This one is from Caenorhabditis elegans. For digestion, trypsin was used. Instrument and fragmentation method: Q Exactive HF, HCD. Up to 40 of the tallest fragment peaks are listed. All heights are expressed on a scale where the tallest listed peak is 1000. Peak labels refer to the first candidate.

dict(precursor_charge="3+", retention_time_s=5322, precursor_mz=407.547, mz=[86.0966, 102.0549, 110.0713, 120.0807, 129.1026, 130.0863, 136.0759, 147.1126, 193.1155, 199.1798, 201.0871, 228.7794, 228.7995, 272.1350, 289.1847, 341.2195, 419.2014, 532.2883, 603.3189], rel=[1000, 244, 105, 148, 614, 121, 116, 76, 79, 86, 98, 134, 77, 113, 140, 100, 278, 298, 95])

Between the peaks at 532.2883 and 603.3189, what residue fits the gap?
Between the peaks lies a gap of 71.0306, matching alanine (A), for which the residue mass is 71.0371.

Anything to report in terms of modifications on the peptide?
No.

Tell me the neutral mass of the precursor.
1219.619 Da; that is (m/z − 1.00728) times 3.

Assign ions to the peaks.
289.18 y3, 272.14 b2, 419.20 b3, 532.29 b4, 603.32 b5, 201.09 internal AE, 86.10 immonium L/I, 102.05 immonium E, 120.08 immonium F

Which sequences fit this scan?
#1 RDFLAEAEAKA (confidence 0.99)

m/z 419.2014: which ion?
The peak at m/z 419.2014 is assigned to b3, which represents the first 3 residues (RDF), charge 1+.

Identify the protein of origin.
Large ribosomal subunit protein uL3 (rpl-3, P50880), residues 391 to 401.

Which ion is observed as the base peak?
The peak at m/z 86.0966 comes from immonium L/I, that is, the immonium ion of leucine or isoleucine.